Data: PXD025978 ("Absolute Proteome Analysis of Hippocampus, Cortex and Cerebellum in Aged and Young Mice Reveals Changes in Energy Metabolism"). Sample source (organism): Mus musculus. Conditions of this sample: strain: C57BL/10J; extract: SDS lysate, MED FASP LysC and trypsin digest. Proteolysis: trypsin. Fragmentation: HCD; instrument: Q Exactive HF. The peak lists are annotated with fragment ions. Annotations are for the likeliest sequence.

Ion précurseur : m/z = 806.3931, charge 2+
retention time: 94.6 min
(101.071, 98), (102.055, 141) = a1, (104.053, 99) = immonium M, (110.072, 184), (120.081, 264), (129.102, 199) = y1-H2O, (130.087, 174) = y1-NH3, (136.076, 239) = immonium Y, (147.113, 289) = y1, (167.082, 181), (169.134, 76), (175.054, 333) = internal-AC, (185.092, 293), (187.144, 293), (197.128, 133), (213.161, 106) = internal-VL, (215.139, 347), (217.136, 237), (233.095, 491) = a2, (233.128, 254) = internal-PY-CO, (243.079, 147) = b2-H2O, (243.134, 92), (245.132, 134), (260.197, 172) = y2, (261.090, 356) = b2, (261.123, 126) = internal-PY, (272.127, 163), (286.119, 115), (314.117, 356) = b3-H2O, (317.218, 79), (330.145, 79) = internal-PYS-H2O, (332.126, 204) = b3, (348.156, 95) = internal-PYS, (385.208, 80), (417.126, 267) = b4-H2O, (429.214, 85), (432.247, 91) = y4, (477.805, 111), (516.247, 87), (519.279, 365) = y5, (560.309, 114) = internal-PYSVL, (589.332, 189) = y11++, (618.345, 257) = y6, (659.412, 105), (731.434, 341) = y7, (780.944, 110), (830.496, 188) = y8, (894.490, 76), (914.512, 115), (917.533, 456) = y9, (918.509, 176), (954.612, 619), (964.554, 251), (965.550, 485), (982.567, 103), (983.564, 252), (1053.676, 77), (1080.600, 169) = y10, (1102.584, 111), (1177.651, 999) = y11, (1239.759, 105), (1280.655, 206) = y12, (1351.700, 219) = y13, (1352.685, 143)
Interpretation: EMACPYSVLVSGDIK
Confidence: 0.99
Modifications: none | Chemical formula: C70H114N16O23S2 | Calculated mass: 1610.7684 Da | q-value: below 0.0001 | Source protein: Protein FAM98B (Fam98b, Q80VD1) | Position in protein: 90-104 | Taxon: Mus musculus | Neutral mass: 1610.772 Da | Stretches of unproven order: E1-M2, G12-D13